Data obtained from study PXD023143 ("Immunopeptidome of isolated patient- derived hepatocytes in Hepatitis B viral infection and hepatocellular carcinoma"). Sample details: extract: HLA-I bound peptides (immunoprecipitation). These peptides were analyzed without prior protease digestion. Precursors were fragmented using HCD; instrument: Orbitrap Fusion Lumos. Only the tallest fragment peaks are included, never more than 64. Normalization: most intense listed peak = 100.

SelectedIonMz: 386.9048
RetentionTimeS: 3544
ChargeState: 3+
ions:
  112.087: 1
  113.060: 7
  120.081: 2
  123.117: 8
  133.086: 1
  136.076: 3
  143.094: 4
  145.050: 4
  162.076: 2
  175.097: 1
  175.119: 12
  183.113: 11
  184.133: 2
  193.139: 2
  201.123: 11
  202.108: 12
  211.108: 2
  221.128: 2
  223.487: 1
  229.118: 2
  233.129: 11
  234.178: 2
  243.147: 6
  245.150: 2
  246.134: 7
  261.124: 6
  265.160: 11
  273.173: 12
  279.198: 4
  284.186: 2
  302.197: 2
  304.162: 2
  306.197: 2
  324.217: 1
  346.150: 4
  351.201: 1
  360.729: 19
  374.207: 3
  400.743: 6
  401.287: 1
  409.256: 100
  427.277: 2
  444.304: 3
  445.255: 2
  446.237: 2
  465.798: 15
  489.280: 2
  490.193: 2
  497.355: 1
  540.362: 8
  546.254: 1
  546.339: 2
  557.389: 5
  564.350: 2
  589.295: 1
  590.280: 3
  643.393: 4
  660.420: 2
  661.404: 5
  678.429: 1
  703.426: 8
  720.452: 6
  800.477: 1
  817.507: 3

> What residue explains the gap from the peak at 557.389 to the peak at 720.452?
Taking the difference yields 163.063, in agreement with tyrosine (Y), residue mass 163.063.

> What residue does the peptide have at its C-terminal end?
It is arginine (R).

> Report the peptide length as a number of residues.
It has 9 residues.

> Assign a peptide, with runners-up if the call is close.
EVIPYLIRR [near certain, 99%]

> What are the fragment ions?
imm(R-NH3) (112.087), imm(Y) (136.076), y1 (175.119), a2 (201.123), b2-H2O (211.108), b2 (229.118), internal-PY-CO (233.129), internal-PY (261.124), y6^3 (273.173), y4^2 (279.198), y5^2 (360.729), internal-IPY (374.207), y6-NH3^2 (400.743), y6^2 (409.256), y3-NH3 (427.277), y3 (444.304), y7^2 (465.798), y4-NH3 (540.362), internal-YLIR (546.339), y4 (557.389), internal-PYLIR (643.393), y5-NH3 (703.426), y5 (720.452), y6-NH3 (800.477), y6 (817.507)